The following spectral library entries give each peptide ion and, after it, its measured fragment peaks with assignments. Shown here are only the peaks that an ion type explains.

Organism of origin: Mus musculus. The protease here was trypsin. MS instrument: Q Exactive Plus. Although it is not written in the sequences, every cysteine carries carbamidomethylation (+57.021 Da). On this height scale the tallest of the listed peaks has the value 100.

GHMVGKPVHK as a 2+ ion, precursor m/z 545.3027
84.081 12 Imm-K-NH3
110.071 16 Imm-H
129.102 28 y1-H2O
147.112 9 y1
167.092 27 a2
195.087 100 b2
284.172 14 y2
326.127 55 b3
462.284 9 y4-H2O
480.292 14 y4
665.410 11 y6
764.468 13 y7
895.513 37 y8
Confidence in the match: firm, 99%

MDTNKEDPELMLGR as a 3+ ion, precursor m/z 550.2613
175.119 72 y1
232.141 26 y2
247.074 30 b2
345.224 52 y3
476.265 100 y4
572.244 50 b5-H2O
589.352 63 y5
718.392 28 y6
815.443 91 y7
834.330 31 b7
1059.511 23 y9
1060.416 18 b9
Confidence in the match: firm, 99%

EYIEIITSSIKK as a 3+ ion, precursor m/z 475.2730
102.055 19 a1
129.102 83 y1-H2O
130.086 23 y1-NH3
136.075 68 Imm-Y
147.112 39 y1
265.118 27 a2
275.206 23 y2
293.112 11 b2
388.185 13 b3-H2O
562.355 42 y5
663.402 100 y6
776.486 48 y7
889.572 21 y8
Confidence in the match: firm, 99%

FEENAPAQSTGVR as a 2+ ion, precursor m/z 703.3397
101.071 3 Imm-Q
102.055 2 Imm-E
120.081 34 Imm-F
175.119 10 y1
186.088 7 internal NA
226.081 2 internal EN-H2O
244.092 7 internal EN
249.123 25 a2
277.118 23 b2
297.119 6 internal ENA-H2O
297.154 2 internal PAQ
315.128 5 internal ENA
331.208 2 y3
406.159 8 b3
408.222 3 y8++
432.255 2 y4
503.172 2 b4-NH3
519.288 9 y5
591.244 10 b5
647.344 6 y6
718.380 5 y7
798.406 2 y8-NH3
815.435 100 y8
886.469 13 y9
1000.513 12 y10
1129.566 12 y11
Confidence in the match: firm, 99%

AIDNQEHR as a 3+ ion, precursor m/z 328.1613
84.045 17 Imm-E-H2O
86.097 100 Imm-L/I
87.056 3 Imm-N
88.040 19 Imm-D
101.072 8 Imm-Q
102.056 15 Imm-E
110.072 39 Imm-H
112.087 8 Imm-R-NH3
157.134 60 a2
175.120 35 y1
185.129 4 b2
202.084 3 internal DN-CO
230.077 4 internal DN
267.110 3 internal EH
312.179 22 y2
441.220 12 y3
552.253 6 y4-NH3
569.280 12 y4
798.346 6 y6
Confidence in the match: firm, 99%

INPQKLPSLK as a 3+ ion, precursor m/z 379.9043
84.045 5 Imm-Q-NH3
84.081 16 Imm-K-NH3
86.097 100 Imm-L/I
101.071 4 Imm-Q
129.102 33 y1-H2O
130.086 10 y1-NH3
147.112 14 y1
198.123 4 internal PQ-CO
200.138 4 a2
211.107 5 b2-NH3
226.118 14 internal PQ
228.134 6 b2
242.186 3 y2-H2O
260.197 4 y2
347.230 4 y3
354.214 4 internal PQK
444.281 22 y4
455.790 7 y8++
467.295 3 internal PQKL
557.365 6 y5
685.458 7 y6
796.496 4 y7-NH3
Confidence in the match: firm, 99%